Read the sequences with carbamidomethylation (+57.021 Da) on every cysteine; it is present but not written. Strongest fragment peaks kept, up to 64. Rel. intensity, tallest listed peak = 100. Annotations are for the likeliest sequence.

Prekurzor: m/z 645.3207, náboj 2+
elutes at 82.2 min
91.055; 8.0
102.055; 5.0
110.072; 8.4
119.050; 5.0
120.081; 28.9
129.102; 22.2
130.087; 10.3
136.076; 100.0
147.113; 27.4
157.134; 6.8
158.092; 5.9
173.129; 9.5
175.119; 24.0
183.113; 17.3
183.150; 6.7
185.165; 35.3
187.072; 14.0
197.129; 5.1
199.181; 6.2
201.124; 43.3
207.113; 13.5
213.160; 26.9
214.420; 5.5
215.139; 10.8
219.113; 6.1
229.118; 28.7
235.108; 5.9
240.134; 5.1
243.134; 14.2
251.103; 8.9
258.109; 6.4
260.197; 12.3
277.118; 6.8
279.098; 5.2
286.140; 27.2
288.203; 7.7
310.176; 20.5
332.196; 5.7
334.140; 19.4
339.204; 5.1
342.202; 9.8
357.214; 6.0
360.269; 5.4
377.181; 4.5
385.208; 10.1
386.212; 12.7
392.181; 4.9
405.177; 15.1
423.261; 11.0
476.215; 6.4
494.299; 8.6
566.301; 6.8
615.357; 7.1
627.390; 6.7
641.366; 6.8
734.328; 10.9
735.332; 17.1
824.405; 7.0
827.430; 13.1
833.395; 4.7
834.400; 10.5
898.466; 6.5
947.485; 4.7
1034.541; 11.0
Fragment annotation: 136.076 immonium Y, 201.124 a2, 120.081 immonium F, 229.118 b2, 147.113 y1, 129.102 y1-H2O, 310.176 y2, 334.140 int(GEF), 405.177 int(AGEF), 827.430 y7, 423.261 y3, 130.087 y1-NH3, 494.299 y4, 641.366 y5, 898.466 y8, 258.109 int(AGE), 332.196 int(FAL), 102.055 immonium E, 392.181 b3
Top candidate: IDYAGEFALYK
Match confidence: probable, 90%
Chemical formula: C62H88N12O18
Backbone bonds with an ion: 8 of 10
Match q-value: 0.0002
Precursor neutral mass: 1288.627 Da

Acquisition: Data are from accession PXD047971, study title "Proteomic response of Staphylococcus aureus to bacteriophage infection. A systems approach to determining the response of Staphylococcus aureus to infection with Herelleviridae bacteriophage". Source organism: Staphylococcus aureus. The study asks how a phage-resistant clinical Staphylococcus aureus strain of sequence type 239 responds to infection with a Herelleviridae phage. Exponential cultures were either infected with phage vB_SauM-515A1 at MOI 10 or left uninfected for 30 min, in three biological replicates, and analysed by proteomics alongside transcriptomics. The sample: strain: SA191REV (sequence type 239); material: cells; medium: LB. Digestion enzyme: trypsin. Data were collected on Q Exactive HF.